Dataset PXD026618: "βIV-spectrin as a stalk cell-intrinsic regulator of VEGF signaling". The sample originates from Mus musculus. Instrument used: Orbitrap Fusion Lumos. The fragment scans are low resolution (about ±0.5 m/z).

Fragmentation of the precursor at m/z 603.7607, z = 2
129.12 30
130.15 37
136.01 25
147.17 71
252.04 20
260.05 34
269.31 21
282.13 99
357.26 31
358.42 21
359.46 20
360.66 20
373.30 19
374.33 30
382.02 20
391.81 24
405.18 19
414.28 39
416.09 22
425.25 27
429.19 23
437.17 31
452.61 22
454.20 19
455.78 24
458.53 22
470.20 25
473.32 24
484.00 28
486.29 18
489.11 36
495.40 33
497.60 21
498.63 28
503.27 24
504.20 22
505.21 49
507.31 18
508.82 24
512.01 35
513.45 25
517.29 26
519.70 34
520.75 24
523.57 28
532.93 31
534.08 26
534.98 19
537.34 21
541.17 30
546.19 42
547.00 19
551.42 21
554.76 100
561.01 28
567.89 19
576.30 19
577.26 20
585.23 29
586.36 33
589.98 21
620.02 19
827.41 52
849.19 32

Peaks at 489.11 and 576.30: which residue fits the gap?
Here the gap is 87.19, a match for serine (S) with its residue mass of 87.03.

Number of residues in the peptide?
10 amino acid residues.

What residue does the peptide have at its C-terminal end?
It is lysine (K).

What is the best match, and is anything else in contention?
1. S(ph)PDNHSQTLK (confidence 0.99)

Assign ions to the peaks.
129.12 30 y1-H2O
130.15 37 ?
136.01 25 ?
147.17 71 y1
252.04 20 ?
260.05 34 y2
269.31 21 ?
282.13 99 b3-H3PO4
357.26 31 y6++
358.42 21 ?
359.46 20 ?
360.66 20 ?
373.30 19 ?
374.33 30 ?
382.02 20 ?
391.81 24 ?
405.18 19 ?
414.28 39 y7++
416.09 22 ?
425.25 27 b8-H3PO4++
429.19 23 ?
437.17 31 ?
452.61 22 ?
454.20 19 ?
455.78 24 ?
458.53 22 ?
470.20 25 ?
473.32 24 ?
484.00 28 ?
486.29 18 ?
489.11 36 y4
495.40 33 ?
497.60 21 ?
498.63 28 ?
503.27 24 ?
504.20 22 ?
505.21 49 ?
507.31 18 ?
508.82 24 ?
512.01 35 ?
513.45 25 ?
517.29 26 ?
519.70 34 ?
520.75 24 ?
523.57 28 ?
532.93 31 ?
534.08 26 ?
534.98 19 ?
537.34 21 ?
541.17 30 ?
546.19 42 ?
547.00 19 ?
551.42 21 ?
554.76 100 prec-H3PO4++
561.01 28 ?
567.89 19 ?
576.30 19 y5
577.26 20 ?
585.23 29 ?
586.36 33 ?
589.98 21 ?
620.02 19 ?
827.41 52 y7
849.19 32 b8-H3PO4

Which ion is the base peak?
The peak at m/z 554.76 belongs to prec-H3PO4++, i.e. the whole peptide after loss of phosphoric acid.

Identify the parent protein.
Tyrosine-protein phosphatase non-receptor type 12 (Ptpn12, P35831), residues 555 to 564.

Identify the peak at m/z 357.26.
Peak at m/z 357.26, assigned y6++: the last 6 residues (HSQTLK), charge 2+.